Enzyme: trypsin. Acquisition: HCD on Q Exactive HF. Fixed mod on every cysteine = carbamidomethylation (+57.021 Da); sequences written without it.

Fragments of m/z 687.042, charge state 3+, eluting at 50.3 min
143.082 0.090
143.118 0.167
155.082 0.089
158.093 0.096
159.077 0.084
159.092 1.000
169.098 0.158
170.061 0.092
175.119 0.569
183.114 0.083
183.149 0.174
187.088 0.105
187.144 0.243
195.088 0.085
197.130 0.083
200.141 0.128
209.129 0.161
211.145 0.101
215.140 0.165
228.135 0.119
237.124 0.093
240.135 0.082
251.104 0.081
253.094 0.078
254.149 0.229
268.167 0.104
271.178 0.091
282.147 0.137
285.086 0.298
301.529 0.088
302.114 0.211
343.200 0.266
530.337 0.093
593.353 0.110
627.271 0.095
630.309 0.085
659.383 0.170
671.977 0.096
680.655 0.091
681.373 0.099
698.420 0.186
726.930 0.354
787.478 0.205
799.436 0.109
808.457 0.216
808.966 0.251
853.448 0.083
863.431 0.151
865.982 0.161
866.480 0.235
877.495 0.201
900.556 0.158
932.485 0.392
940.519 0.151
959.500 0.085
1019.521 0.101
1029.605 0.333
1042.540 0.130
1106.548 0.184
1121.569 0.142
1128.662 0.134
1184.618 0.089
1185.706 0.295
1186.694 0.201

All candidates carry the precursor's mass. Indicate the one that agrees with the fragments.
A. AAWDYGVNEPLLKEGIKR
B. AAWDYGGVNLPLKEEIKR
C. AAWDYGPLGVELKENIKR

It's C: AAWDYGPLGVELKENIKR. b and y ion matches: 6 for A, 6 for B and 14 for C.

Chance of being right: 0.99
Assigned peaks:
143.082,b2
155.082,int GP
158.093,y1-NH3
159.092,imm. W
175.119,y1
183.149,int PL-CO
200.141,y3-NH3++
211.145,int PL
228.135,int NI
268.167,int GPL
302.114,int WD
530.337,y4
593.353,y10++
659.383,y5
681.373,parent-NH3+++
698.420,y12++
726.930,y13++
787.478,y6
808.457,y14++
808.966,y14++ M+1
865.982,y15++
866.480,y15++ M+1
900.556,y7
1029.605,y8
1128.662,y9
1185.706,y10